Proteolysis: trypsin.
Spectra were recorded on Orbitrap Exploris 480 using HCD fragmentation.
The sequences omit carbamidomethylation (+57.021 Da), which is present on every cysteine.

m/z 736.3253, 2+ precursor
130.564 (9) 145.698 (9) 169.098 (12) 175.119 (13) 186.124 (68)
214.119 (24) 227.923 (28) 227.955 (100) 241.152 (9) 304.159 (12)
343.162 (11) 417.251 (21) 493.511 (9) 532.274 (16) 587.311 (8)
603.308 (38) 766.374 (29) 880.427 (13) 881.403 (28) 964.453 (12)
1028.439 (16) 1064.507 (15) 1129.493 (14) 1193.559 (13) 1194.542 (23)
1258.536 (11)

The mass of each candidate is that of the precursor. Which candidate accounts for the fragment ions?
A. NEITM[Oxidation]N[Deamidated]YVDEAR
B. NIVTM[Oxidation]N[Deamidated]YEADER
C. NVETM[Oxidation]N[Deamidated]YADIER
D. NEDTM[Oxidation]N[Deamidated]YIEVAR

Answer: C
Matched b and y ions stand at 1 for A, 2 for B, 12 for C and 1 for D.

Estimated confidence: 99%
Fragment assignments:
y1	175.12
a2	186.12
b2	214.12
y2	304.16
b3	343.16
y3	417.25
y4	532.27
y5	603.31
y6	766.37
y7	881.40
y8	1028.44
y9	1129.49
y10	1258.54